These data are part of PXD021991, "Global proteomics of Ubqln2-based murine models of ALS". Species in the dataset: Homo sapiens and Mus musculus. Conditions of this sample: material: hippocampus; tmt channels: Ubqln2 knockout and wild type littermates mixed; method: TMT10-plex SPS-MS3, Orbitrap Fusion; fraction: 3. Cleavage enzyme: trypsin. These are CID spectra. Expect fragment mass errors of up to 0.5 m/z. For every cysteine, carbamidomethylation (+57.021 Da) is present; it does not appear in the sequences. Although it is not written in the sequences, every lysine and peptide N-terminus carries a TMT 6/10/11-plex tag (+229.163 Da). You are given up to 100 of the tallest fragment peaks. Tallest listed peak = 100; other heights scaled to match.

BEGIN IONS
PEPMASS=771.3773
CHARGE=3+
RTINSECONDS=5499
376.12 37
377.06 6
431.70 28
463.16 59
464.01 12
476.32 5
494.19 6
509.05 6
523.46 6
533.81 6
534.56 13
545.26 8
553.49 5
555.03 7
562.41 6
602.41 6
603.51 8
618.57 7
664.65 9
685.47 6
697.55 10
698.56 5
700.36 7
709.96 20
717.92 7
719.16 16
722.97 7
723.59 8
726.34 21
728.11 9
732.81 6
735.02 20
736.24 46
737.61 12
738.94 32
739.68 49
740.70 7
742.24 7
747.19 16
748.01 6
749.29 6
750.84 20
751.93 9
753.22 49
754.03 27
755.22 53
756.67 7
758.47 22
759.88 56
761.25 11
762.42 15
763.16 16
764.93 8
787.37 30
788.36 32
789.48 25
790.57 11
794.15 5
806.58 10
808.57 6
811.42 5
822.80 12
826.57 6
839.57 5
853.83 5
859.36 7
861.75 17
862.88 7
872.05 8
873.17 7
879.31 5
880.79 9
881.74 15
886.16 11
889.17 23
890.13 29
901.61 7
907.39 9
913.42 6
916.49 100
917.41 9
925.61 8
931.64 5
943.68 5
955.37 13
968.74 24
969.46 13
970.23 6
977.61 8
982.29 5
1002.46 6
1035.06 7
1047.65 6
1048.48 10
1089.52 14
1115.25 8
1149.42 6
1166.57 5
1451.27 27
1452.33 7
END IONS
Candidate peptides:
1) YYYAVAECDSPETASK (secure)
Matched intensity: 28%
Source protein: ESF1 homolog (Esf1, Q3V1V3)
Location: 427-442
Taxon: Mus musculus
Neutral mass: 2311.110 Da
Residues whose order the peaks leave open: Y1-Y3, A4-V5, A6-E7, C8-S10, P11-T13
Annotated peaks: 376.12 = y1, 377.06 = y1 isotope, 463.16 = y2, 464.01 = y2 isotope, 719.16 = b3, 726.34 = b10 2+, 747.19 = y5-NH3, 748.01 = y5-NH3 isotope, 788.36 = y13-H2O 2+, 880.79 = b13-H2O 2+, 889.17 = b5, 890.13 = b13 2+, 916.49 = b14-H2O 2+, 925.61 = b14 2+, 968.74 = b15 2+, 1089.52 = b7